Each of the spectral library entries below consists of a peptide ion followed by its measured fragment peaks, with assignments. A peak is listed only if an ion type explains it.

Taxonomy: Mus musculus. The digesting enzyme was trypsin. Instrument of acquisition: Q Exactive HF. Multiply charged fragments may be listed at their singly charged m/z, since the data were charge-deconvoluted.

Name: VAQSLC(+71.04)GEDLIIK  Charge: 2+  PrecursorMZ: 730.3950
101.07 <96> <imm Q> | 129.10 <94> <y1-H2O> | 130.09 <53> <y1-NH3> |
143.12 <29> <a2> | 147.11 <80> <y1> | 171.11 <100> <b2> |
200.10 <14> <internal AQ> | 201.12 <31> <internal SL> | 216.10 <12> <internal QS> |
260.20 <37> <y2> | 282.15 <14> <b3-NH3> | 386.20 <16> <b4> |
486.37 <15> <y4> | 636.34 <23> <y11-H2O 2+> | 787.46 <63> <y7> |
961.50 <92> <y8> | 1074.59 <46> <y9> | 1161.62 <90> <y10>
Confidence in the match: fairly confident